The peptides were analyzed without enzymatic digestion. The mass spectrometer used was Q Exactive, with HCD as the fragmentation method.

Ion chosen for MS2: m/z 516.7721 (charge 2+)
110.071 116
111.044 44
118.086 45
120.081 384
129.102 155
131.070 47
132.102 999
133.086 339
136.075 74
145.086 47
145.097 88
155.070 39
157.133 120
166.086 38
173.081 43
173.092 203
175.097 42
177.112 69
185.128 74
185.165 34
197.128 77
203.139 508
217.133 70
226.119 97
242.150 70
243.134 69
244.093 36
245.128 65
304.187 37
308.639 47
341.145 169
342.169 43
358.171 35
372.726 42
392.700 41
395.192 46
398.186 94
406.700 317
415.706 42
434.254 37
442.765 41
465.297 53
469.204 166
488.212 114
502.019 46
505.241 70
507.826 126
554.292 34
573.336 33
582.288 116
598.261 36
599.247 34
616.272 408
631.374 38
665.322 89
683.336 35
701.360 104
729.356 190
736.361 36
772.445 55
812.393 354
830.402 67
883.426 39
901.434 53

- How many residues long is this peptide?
  9 amino acid residues.

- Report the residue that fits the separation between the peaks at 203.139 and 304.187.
  The difference is 101.048, which corresponds to threonine (T), residue mass 101.048.

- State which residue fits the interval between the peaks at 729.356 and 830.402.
  Between the peaks lies a gap of 101.046, matching threonine (T), for which the residue mass is 101.048.

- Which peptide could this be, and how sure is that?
  FPQDQLTAL (99%)

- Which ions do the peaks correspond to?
  F immonium = 120.08, y1 = 132.10, internal-TA-CO = 145.10, internal-TA = 173.09, y2-H2O = 185.13, y2 = 203.14, a2 = 217.13, internal-PQ = 226.12, internal-QL = 242.15, internal-QD = 244.09, b2 = 245.13, y3 = 304.19, internal-PQD = 341.15, internal-PQDQ = 469.20, b4 = 488.21, internal-PQDQL = 582.29, b5-H2O = 598.26, b5-NH3 = 599.25, b5 = 616.27, internal-PQDQLT = 683.34, a6 = 701.36, b6 = 729.36, b7-H2O = 812.39, b7 = 830.40, b8-H2O = 883.43, b8 = 901.43